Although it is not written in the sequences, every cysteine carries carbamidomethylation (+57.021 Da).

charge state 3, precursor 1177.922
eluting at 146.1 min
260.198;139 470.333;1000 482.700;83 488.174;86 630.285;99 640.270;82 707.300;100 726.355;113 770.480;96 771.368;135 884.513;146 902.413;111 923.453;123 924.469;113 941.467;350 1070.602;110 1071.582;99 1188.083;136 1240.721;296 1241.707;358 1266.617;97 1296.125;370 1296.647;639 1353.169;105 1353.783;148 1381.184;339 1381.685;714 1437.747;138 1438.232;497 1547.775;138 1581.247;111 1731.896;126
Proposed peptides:
1. WGEDGLLGITDNQCQLCFALGLWNGKDPIIK [strong]
Modified residues: only the fixed ones
Calculated mass: 3530.7326 Da
Cleavages seen: 13 of 30
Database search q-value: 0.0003
Fragment assignments:
260.198,y2+
470.333,y4+
488.174,b4+
640.270,b6-H2O+
770.480,y7+
771.368,b7+
884.513,y8+
923.453,b9-H2O+
941.467,b9+
1070.602,y9+
1188.083,y20++
1240.721,y11+
1296.125,y22++
1353.783,y12+
1381.184,y24++
1381.685,y24++ 13C
1437.747,y25++
1731.896,y15+

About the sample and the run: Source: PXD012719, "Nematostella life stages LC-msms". The sample was prepared from Nematostella vectensis. Peptides were produced with trypsin as the protease. The instrument was Q Exactive, and the fragmentation method was HCD.